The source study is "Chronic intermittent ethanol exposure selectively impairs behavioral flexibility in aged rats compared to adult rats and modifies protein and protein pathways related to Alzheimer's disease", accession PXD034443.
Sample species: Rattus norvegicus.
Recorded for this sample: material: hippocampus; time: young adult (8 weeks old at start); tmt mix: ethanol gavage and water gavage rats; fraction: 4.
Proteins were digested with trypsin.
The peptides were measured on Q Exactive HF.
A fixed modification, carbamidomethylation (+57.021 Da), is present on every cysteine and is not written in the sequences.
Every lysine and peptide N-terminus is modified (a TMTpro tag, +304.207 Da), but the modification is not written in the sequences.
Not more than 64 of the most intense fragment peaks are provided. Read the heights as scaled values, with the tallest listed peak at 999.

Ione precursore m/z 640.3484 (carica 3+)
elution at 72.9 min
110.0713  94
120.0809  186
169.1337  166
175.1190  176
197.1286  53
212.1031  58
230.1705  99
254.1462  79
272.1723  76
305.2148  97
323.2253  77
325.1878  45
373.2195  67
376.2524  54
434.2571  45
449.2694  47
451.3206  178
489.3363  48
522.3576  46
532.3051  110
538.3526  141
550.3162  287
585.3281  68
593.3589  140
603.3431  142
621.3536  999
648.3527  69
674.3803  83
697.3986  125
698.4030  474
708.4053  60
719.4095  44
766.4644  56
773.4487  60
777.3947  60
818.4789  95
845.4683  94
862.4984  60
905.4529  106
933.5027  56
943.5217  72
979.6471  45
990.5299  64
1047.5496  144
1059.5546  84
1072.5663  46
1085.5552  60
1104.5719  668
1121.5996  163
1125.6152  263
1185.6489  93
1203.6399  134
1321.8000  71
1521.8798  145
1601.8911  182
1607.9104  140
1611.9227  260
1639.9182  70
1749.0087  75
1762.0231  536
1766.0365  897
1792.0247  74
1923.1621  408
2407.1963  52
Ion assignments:
  621.3536 b4
  550.3162 b3
  120.0809 imm. F
  175.1190 y1
  603.3431 b4-H2O
  593.3589 a4
  697.3986 y6
  532.3051 b3-H2O
  305.2148 tag ion
  272.1723 y2
  373.2195 y3
  449.2694 b2
  325.1878 int. PNI
Suggested sequence: GSTAPVGGGSFPNITPR
How sure: probable
Alternative assignments: none
Modifications: only the fixed ones
Formula: C78[13C]7H136N22[15N]2O26
Error: +0.0 ppm
Cleavages seen: 7 of 16
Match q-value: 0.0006